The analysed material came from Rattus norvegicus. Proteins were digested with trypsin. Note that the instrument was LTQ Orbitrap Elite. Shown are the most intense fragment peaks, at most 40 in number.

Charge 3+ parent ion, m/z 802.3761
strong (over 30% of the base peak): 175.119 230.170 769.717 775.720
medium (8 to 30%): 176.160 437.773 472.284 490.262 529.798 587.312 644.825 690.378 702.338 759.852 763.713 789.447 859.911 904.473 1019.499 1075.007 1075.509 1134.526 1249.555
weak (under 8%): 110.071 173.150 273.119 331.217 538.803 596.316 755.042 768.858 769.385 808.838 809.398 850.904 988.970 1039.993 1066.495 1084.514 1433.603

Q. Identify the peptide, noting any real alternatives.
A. [+229.1629]-TAK[+229.1629]DS[+79.9663]DDDDDVTVTVDR
Confidence in the match: 0.99

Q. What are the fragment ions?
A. 175.119 -> y(1), 230.170 -> intact tag, 273.119 -> y(2)-NH3, 331.217 -> b(1), 437.773 -> b(4)++, 472.284 -> b(5)-H3PO4++, 490.262 -> y(4), 529.798 -> b(6)-H3PO4++, 587.312 -> b(7)-H3PO4++, 644.825 -> b(8)-H3PO4++, 690.378 -> y(6), 702.338 -> b(9)-H3PO4++, 759.852 -> b(10)-H3PO4++, 769.717 -> p-H3PO4+++, 789.447 -> y(7), 808.838 -> b(10)++, 859.911 -> b(12)-H3PO4++, 904.473 -> y(8), 988.970 -> y(16)-H3PO4++, 1019.499 -> y(9), 1134.526 -> y(10), 1249.555 -> y(11), 1433.603 -> y(13)-H3PO4

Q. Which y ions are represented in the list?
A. y1, y4, y6, y7, y8, y9, y10 and y11.

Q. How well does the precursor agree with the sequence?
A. We calculate m/z 802.3756, so the error is +0.7 ppm.

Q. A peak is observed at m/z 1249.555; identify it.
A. You are looking at y(11) at m/z 1249.555, which corresponds to the last 11 residues (DDDDVTVTVDR), charge 1+.